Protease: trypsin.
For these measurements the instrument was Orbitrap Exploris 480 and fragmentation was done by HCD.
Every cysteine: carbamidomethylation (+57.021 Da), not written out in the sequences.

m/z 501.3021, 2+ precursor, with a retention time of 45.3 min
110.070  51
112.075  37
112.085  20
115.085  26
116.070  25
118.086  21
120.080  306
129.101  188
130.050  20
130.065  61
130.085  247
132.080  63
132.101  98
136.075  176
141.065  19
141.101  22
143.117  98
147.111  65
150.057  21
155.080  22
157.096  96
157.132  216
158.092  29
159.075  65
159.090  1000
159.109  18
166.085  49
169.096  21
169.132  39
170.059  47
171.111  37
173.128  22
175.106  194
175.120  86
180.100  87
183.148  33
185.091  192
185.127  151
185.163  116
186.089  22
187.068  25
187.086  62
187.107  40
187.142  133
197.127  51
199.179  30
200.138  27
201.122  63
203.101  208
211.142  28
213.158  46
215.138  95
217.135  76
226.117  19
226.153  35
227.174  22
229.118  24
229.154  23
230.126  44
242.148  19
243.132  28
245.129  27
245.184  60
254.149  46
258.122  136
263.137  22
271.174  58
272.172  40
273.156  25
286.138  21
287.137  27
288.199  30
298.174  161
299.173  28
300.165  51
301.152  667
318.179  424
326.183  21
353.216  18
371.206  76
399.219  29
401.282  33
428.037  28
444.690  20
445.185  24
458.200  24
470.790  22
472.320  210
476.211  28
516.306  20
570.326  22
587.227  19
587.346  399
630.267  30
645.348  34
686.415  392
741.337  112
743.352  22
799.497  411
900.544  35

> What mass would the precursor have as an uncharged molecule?
1000.590 Da, which is the difference m/z − 1.00728 multiplied by 2.

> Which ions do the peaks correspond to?
175.120 y(1)
288.199 y(2)
401.282 y(3)
472.320 y(4)
587.346 y(5)
686.415 y(6)
799.497 y(7)
900.544 y(8)
203.101 b(2)
158.092 y(1)-NH3
271.174 y(2)-NH3
185.091 b(2)-H2O
298.174 b(3)-H2O
175.106 a(2)
286.138 internal VDA
399.219 internal LVDA
112.085 R-NH3 immonium

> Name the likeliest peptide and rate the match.
* TTLVDALLR	99%

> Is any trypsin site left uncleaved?
No missed cleavages.